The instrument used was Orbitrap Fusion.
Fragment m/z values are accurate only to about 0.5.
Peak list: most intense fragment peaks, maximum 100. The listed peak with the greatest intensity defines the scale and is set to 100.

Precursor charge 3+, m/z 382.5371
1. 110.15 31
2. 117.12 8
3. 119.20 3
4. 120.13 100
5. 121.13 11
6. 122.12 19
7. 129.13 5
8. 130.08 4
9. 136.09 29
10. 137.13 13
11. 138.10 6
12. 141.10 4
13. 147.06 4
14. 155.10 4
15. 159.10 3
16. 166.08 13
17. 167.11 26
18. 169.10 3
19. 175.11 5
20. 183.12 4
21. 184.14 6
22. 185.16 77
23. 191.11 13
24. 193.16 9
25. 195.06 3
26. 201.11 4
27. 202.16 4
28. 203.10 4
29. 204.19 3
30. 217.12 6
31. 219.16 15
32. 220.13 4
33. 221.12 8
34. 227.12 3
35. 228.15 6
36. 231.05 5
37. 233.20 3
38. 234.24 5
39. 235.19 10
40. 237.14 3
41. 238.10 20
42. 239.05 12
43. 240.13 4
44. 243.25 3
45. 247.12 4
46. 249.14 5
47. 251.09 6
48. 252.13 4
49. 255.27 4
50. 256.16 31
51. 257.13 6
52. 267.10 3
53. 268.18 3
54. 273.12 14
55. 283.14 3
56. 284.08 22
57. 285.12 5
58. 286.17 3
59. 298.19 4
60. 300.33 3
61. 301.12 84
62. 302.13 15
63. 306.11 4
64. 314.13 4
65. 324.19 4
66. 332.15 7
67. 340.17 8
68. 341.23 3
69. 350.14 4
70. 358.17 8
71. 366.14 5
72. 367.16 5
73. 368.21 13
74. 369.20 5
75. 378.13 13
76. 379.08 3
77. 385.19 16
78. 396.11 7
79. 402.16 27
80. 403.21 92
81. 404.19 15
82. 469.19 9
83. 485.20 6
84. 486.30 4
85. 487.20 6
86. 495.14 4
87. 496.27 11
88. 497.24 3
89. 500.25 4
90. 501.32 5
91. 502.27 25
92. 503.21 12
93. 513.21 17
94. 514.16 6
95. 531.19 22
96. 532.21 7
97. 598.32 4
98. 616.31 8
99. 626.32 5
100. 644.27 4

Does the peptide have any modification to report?
Yes, it carries a heavy SILAC label on R9.

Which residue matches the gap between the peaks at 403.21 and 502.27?
The gap is 99.06, which matches valine (V), residue mass 99.07.

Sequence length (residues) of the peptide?
9 amino acid residues.

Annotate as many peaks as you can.
ion	m/z
immonium H	110.15
immonium F	120.13
immonium Y	136.09
y1-H2O	167.11
y1	185.16
y2-H2O	238.10
y2	256.16
a2	273.12
b2	301.12
y3-H2O	385.19
b3	402.16
y3	403.21
y3 13C	404.19
y4	502.27
b4-H2O	513.21
b4-H2O 13C	514.16
b4	531.19
b4 13C	532.21
b5	644.27

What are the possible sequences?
{"YHTEIVFAR[Label:13C(6)15N(4)]": 0.99}

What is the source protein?
Sodium/potassium-transporting ATPase subunit alpha-1 (ATP1A1, P05023), residues 684 to 692.

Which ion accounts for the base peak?
Peak m/z 120.13 -> immonium F: the immonium ion of phenylalanine.

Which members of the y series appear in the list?
y1, y2, y3 and y4.

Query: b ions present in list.
b2, b3, b4 and b5.